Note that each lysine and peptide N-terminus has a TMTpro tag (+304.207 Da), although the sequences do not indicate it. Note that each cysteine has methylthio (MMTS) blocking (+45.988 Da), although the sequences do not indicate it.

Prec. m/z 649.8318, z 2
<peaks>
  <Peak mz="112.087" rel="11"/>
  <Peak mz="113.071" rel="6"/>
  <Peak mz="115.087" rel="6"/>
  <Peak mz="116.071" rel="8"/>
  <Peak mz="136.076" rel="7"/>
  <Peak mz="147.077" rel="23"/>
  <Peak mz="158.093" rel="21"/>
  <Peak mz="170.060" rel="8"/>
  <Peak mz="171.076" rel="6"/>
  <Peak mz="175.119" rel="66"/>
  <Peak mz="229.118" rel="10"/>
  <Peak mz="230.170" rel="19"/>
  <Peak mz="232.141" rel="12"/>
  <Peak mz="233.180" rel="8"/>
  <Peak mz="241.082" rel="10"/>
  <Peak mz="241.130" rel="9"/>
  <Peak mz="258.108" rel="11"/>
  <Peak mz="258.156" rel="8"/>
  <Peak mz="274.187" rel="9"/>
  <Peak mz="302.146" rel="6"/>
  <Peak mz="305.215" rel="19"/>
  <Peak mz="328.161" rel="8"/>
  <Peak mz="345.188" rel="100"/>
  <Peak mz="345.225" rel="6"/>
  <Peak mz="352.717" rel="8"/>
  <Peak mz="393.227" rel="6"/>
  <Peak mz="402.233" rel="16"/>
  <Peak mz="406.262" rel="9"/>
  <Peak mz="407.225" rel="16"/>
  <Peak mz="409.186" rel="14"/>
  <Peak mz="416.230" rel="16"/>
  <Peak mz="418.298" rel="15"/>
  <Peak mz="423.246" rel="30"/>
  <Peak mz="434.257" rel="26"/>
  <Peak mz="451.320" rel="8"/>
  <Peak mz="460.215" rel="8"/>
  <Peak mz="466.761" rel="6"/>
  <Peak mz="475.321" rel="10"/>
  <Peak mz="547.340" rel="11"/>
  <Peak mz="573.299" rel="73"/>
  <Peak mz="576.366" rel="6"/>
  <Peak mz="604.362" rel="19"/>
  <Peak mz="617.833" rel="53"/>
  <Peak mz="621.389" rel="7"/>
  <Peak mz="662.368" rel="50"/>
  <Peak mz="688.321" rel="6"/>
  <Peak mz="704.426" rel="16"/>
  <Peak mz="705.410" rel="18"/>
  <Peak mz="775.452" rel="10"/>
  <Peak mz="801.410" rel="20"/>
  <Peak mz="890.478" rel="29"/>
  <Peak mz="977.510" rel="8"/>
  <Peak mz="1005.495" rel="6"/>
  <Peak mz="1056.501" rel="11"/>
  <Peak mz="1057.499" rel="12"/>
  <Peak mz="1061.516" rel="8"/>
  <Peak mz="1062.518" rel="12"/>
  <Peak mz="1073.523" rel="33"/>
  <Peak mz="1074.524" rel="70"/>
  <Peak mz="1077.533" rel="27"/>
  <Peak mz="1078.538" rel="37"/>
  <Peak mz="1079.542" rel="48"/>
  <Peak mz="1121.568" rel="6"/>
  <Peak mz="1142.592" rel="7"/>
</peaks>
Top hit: EIDLDSM[Oxidation]R
ID confidence: high, 99%
PTMs: oxidation on M7
Molecular formula: C47[13C]7H92N12[15N]2O20S
Mass error: -1.4 ppm
Intensity explained: 45%
Bonds covered: 7 of 7
From protein: Keratin, type I cytoskeletal 18 (KRT18, P05783)
Organism: Homo sapiens
Neutral mass: 1297.649 Da
Termini: one end was not made by the enzyme
Order not shown by the fragments: none
Ions assigned:
imm. R-NH3 112.087
y1-NH3 158.093
y1 175.119
y2-CH4SO 258.156
tag ion 305.215
y3-CH4SO 345.188
a1 406.262
y3 409.186
b1 434.257
y4-CH4SO 460.215
b2 547.340
y5-CH4SO 573.299
parent-CH4SO²⁺ 617.833
b3 662.368
y6-CH4SO 688.321
b4 775.452
y7-CH4SO 801.410
b5 890.478
b6 977.510

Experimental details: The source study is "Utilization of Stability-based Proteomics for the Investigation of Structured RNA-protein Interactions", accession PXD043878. Sample: Homo sapiens. The sample: strain: LNCaP; material: nuclear lysate. Digestion was done with trypsin. How were the spectra acquired? On Orbitrap Exploris 480, using HCD.